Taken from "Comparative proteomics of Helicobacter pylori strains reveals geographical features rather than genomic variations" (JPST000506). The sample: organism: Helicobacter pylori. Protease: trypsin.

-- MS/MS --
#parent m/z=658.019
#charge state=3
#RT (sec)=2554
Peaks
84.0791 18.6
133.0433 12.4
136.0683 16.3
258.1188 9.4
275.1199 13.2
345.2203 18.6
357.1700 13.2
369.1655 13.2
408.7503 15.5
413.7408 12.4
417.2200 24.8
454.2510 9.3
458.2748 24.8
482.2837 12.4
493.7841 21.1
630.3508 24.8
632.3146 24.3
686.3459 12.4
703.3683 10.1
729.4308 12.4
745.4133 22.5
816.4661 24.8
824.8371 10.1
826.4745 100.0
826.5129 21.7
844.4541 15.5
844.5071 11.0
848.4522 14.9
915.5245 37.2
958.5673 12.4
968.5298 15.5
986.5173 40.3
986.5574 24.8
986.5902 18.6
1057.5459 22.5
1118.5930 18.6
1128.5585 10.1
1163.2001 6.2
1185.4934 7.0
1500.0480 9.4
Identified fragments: immonium C(cam) (133.04) | y3 (345.22) | int(C[Carbamidomethyl]PV) (357.17) | y8^2 (413.74) | b9^2 (458.27) | b10^2 (493.78) | y6 (630.35) | y7 (729.43) | b7 (745.41) | y8 (826.47) | b8 (844.45) | b9 (915.52) | a10 (958.57) | b10-H2O (968.53) | y9 (986.52) | b10 (986.56) | y10 (1057.55) | y11 (1128.56)
Possible identities: {"FTRPSVGVAAC[Carbamidomethyl]PVGDLPTK": "highly likely"}
Modifications: carbamidomethylation on C11
Formula: C87H142N24O26S
Theoretical neutral mass: 1971.0248 Da
Explained intensity: 58%
Cleavages seen: 8 of 18
Species: Helicobacter pylori
Measured neutral mass: 1971.035 Da